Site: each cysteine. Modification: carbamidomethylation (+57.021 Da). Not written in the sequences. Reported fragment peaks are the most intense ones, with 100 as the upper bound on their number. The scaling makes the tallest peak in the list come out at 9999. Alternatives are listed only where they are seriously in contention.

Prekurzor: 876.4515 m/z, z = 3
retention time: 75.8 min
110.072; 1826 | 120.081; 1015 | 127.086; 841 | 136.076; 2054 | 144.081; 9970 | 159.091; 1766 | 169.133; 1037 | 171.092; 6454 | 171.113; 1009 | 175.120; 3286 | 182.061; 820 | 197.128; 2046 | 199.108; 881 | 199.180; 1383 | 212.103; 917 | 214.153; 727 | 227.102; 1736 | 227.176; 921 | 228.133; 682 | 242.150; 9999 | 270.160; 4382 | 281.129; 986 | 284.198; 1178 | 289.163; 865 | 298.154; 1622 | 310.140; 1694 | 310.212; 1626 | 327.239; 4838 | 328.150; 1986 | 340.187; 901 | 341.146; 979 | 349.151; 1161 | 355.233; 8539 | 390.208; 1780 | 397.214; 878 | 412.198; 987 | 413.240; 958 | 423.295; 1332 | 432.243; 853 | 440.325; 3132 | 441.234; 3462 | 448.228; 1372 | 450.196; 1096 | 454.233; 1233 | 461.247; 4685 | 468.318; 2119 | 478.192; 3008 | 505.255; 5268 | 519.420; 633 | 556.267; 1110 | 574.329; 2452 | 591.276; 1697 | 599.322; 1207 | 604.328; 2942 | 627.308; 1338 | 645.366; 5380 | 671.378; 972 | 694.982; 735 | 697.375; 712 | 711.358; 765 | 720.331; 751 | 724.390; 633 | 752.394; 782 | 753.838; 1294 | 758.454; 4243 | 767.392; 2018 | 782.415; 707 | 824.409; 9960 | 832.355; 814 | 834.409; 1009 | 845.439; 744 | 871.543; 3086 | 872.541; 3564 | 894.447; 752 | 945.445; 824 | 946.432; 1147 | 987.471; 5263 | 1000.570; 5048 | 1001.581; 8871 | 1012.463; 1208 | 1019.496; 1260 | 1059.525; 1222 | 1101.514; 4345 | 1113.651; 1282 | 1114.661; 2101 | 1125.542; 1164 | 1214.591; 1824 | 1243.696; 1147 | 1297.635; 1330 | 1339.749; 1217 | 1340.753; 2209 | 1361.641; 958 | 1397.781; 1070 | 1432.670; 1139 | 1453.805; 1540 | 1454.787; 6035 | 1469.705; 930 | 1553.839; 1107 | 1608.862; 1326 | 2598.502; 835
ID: AGLILPTELWTAM[+15.9949]LNYGYVGCIR
Est. probability: 99%
Modifications: oxidation on M13 | Elemental formula: C120H187N29O33S2 | Theoretical neutral mass: 2626.3288 Da | Mass error: +1.5 ppm | Matched intensity: 37% | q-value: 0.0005
Interpreted peaks: [(242.15, "b3+"), (824.41, "y7+"), (355.23, "b4+"), (505.26, "y4+"), (987.47, "y8+"), (327.24, "a4+"), (1101.51, "y9+"), (441.23, "LPTE internal"), (175.12, "y1+"), (440.33, "a5+"), (604.33, "y5+"), (468.32, "b5+"), (136.08, "imm. Y"), (767.39, "y6+"), (328.15, "PTE internal"), (1214.59, "y10+"), (159.09, "imm. W"), (310.14, "PTE-H2O internal"), (448.23, "y3+"), (1297.64, "y11-CH4SO+"), (284.20, "GLI internal"), (1432.67, "y12+"), (1361.64, "y11+"), (214.15, "a3+")]

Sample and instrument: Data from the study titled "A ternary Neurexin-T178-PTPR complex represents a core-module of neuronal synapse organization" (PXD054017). Species listed for the study: Mus musculus and Rattus norvegicus. The proteins were cleaved with trypsin.